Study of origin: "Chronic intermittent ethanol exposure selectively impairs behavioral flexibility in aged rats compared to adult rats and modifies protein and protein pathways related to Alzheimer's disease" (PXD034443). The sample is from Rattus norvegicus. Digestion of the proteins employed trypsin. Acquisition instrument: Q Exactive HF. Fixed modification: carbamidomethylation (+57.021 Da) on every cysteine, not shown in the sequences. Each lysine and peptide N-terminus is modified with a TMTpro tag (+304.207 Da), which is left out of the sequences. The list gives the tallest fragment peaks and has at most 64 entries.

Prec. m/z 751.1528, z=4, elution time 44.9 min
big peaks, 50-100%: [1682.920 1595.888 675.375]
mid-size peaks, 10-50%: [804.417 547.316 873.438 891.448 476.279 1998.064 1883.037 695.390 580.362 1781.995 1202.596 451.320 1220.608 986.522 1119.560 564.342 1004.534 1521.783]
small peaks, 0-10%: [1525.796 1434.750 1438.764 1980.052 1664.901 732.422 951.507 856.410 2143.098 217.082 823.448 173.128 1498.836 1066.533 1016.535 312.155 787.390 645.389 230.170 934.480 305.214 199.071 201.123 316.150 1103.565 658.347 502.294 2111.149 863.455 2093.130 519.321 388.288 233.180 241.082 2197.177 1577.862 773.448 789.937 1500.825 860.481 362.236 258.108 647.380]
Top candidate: GNAQESLDTVSPKN(deam)QQDEK
Probability: 98%
Mods: deamidation on N14
Chemical formula: C108[13C]21H212N28[15N]6O46
Error: -0.0 ppm
Matched intensity: 87%
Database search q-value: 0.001
Species: Rattus norvegicus
Precursor neutral mass: 3000.582 Da
Order not fixed by the main ion series: none
Fragment assignments: 1682.920 y(9); 1595.888 y(8); 675.375 b(4); 804.417 b(5); 547.316 b(3); 873.438 b(6)-H2O; 891.448 b(6); 476.279 b(2); 1998.064 y(12); 1883.037 y(11); 695.390 y(3); 580.362 y(2); 1781.995 y(10); 1202.596 b(9)-H2O; 451.320 y(1); 1220.608 b(9); 986.522 b(7)-H2O; 1119.560 b(8); 1004.534 b(7); 1980.052 y(12)-H2O; 1664.901 y(9)-H2O; 732.422 int(SPKN(deam)); 951.507 y(5); 217.082 int(ES); 823.448 y(4); 173.128 int(SL-CO); 1498.836 y(7); 1066.533 y(6); 1016.535 int(PKN(deam)QQD); 787.390 b(5)-NH3; 645.389 int(PKN(deam)); 934.480 y(5)-NH3; 305.214 whole tag; 199.071 int(ES-H2O); 201.123 int(SL); 316.150 int(SLD); 658.347 b(4)-NH3; 2111.149 y(13); 863.455 a(6); 2093.130 y(13)-H2O; 519.321 a(3); 773.448 int(PKN(deam)Q); 789.937 y(8)-NH3++; 362.236 b(1); 258.108 int(QE); 647.380 a(4)